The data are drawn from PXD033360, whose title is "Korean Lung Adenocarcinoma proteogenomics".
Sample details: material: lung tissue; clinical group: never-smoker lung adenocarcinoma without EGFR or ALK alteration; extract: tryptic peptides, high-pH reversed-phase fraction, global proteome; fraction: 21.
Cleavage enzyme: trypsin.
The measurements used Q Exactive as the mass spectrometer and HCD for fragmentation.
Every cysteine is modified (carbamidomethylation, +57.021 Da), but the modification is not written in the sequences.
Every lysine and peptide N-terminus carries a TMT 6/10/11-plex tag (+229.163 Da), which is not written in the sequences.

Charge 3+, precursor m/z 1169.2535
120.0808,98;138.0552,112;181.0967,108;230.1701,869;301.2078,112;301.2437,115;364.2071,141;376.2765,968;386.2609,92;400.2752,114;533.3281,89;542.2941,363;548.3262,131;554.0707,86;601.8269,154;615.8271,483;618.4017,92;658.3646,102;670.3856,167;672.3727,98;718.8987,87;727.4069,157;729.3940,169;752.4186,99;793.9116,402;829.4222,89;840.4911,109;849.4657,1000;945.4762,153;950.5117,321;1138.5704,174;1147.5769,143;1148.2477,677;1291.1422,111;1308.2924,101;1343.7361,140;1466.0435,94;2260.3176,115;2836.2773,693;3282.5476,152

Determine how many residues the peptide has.
28 residues.

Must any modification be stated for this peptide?
Yes, the peptide bears oxidation on M16.

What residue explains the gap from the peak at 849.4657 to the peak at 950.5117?
Spacing 101.0460 -> threonine (T), residue mass 101.0477.

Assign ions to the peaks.
| m/z | ion |
|---|---|
| 376.2765 | y1 +K |
| 548.3262 | y3 +GD |
| 752.4186 | y5 +GF |
| 849.4657 | y6 +P |
| 950.5117 | y7 +T |
| 1138.5704 | y9 +GM |
| 386.2609 | b2 +GV |
| 533.3281 | b3 +F |
| 670.3856 | b4 +H |
| 727.4069 | b5 +G |
| 364.2071 | b5^2 |
| 840.4911 | b6 +I |
| 542.2941 | b8^2 +EN |
| 615.8271 | b9^2 +F |
| 1343.7361 | b10 +I |
| 672.3727 | b10^2 |
| 729.3940 | b11^2 +N |
| 793.9116 | b12^2 +E |
| 829.4222 | b13^2 +A |
| 945.4762 | b15-18^2 |
| 120.0808 | immonium F |
| 230.1701 | cleaved tag |

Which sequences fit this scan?
GVFHGIENFINEASYM(ox)SILGMTPGFGDK
Estimated confidence: secure